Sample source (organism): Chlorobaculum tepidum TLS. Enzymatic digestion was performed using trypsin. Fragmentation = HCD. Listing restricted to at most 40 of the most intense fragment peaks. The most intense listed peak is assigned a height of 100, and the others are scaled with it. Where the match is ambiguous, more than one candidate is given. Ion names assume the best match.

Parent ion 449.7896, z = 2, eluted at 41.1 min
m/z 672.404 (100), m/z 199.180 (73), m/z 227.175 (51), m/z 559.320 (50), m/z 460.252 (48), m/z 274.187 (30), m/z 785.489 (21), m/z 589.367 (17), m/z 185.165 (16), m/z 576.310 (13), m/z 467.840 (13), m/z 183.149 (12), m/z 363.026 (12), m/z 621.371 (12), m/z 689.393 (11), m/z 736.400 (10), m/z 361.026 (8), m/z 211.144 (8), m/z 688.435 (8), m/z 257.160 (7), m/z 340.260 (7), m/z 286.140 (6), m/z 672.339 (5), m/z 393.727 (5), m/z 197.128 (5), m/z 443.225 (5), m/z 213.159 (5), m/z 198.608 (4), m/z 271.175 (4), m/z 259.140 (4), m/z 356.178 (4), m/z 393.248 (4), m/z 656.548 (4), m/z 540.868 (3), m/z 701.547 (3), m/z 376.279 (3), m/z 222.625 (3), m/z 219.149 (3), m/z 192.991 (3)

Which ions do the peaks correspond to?
ion	m/z
internal LV-CO	185.165
a2	199.180
internal LV	213.159
b2	227.175
y2-NH3	257.160
y2	274.187
internal VGE	286.140
b3	340.260
y7(2+)	393.248
y4-NH3	443.225
y4	460.252
y5	559.320
y6	672.404
y7	785.489

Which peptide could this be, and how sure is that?
LLLVGEVR [0.99]

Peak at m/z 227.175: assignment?
At m/z 227.175: b2, corresponding to the first 2 residues (LL), charge 1+.

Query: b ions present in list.
b2 and b3.

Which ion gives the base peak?
It is y6 at m/z 672.404: the last 6 residues (LVGEVR), charge 1+.